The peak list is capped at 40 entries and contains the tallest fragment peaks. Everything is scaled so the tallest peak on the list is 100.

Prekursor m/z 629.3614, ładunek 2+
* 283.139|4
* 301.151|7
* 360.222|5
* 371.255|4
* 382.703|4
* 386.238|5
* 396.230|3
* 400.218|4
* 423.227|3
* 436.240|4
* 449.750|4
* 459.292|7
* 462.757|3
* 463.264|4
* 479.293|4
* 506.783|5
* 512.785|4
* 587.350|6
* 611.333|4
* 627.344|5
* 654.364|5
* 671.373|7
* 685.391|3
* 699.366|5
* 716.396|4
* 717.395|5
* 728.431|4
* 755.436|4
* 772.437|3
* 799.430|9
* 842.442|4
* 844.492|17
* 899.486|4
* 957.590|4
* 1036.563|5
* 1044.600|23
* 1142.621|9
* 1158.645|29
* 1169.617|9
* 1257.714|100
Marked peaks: 360.222 -> y4, 459.292 -> y5, 587.350 -> y6, 716.396 -> y7, 844.492 -> y8, 957.590 -> y9, 479.293 -> y9++, 1044.600 -> y10, 1158.645 -> y11, 301.151 -> b3, 671.373 -> b6, 799.430 -> b7, 400.218 -> b7++, 449.750 -> b8++, 699.366 -> y7-NH3, 283.139 -> b3-H2O, 396.230 -> b4-H2O, 1257.714 -> parent
Ranking:
1. VNSLKEQVAAAK (confidence 0.99)
Calculated monoisotopic mass: 1256.7089 Da | Error: -0.5 ppm | Matched intensity: 71% | Protein match: Golgin subfamily A member 3 (GOLGA3, Q08378) | Position in protein: 1188-1199 | Protein's organism: Homo sapiens

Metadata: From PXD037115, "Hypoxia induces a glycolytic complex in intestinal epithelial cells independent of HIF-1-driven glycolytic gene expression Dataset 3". Sample source (organism): Homo sapiens. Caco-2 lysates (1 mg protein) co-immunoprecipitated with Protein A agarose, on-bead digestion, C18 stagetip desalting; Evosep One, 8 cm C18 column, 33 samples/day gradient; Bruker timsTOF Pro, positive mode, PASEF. Recorded for this sample: strain: Caco-2; material: cells. The protein sample was treated with trypsin for digestion. Multiply charged fragments may be listed at their singly charged m/z, since the data were charge-deconvoluted.